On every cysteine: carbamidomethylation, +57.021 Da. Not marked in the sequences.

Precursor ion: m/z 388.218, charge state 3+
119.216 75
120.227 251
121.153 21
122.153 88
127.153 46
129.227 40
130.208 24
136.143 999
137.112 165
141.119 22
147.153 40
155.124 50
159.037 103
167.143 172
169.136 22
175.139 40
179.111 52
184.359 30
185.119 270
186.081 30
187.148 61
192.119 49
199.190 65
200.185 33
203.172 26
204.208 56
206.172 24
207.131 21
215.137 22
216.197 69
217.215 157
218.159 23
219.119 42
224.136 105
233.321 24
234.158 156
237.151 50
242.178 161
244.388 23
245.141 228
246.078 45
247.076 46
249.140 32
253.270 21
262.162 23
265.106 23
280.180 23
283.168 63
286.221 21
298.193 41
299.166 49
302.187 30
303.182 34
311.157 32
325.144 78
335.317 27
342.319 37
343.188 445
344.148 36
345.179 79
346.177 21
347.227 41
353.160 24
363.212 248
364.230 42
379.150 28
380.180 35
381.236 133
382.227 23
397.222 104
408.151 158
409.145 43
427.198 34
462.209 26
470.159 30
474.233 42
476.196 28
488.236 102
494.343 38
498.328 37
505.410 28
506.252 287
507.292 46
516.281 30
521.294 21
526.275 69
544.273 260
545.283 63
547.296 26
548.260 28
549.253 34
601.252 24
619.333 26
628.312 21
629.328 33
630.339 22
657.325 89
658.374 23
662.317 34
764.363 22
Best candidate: none found
Precursor neutral mass: 1161.632 Da

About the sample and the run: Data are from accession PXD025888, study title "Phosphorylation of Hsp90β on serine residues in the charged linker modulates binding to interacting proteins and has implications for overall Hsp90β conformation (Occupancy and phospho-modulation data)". Sample origin: Homo sapiens. The data come from Orbitrap Fusion.